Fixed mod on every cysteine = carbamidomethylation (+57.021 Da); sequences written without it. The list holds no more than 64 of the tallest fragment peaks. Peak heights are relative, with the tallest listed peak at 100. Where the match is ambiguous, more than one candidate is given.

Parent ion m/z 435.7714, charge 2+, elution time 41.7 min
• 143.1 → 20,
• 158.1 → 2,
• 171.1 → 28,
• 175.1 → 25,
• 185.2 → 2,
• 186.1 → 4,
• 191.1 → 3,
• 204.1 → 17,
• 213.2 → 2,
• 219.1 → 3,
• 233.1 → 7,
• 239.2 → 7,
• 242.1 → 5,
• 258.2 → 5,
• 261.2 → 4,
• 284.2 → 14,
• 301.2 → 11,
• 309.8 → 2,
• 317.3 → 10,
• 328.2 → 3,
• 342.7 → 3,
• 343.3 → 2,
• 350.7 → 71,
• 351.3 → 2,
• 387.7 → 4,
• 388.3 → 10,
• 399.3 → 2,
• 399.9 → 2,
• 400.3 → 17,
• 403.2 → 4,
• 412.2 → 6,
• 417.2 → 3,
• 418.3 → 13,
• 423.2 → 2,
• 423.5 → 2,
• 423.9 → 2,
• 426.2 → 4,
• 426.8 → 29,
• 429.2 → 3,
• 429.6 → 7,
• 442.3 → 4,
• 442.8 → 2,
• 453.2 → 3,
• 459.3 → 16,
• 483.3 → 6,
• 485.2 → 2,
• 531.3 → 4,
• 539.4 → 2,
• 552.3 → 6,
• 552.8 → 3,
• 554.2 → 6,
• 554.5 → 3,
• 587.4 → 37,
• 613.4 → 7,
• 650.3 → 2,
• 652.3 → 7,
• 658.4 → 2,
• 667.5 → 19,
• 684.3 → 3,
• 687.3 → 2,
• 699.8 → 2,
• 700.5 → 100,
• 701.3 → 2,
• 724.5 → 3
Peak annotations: 143.1 a2; 171.1 b2; 186.1 y2-H2O; 204.1 y2; 284.2 b3; 317.3 y3; 350.7 y7++; 388.3 y4; 400.3 y8++; 412.2 b4; 426.8 precursor-H2O++; 442.3 y5-NH3; 459.3 y5; 483.3 b5; 587.4 y6; 667.5 b7; 700.5 y7; 701.3 y7 M+1; 724.5 b8
Leading candidate: AVIQAAIGK
Confidence in the match: 0.99
Mods: none | Elemental formula: C39H71N11O11 | Calculated monoisotopic mass: 869.5335 Da | Mass error: -6.0 ppm | Matched intensity: 68% | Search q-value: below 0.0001 | Taxon: Prymnesium parvum | Precursor neutral mass: 869.528 Da

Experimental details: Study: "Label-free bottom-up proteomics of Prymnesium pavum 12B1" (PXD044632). Taxonomy: Prymnesium parvum. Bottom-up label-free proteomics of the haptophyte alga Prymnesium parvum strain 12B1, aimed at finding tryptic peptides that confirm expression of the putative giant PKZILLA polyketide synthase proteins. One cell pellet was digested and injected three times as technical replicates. The sample: strain: 12B1; material: lyophilized cell pellet; extract: tryptic peptides (urea/SDS lysate). Protein cleavage by trypsin. Instrument: Orbitrap Fusion (fragmentation by CID). MS2 resolution: low (0.5 m/z tolerance).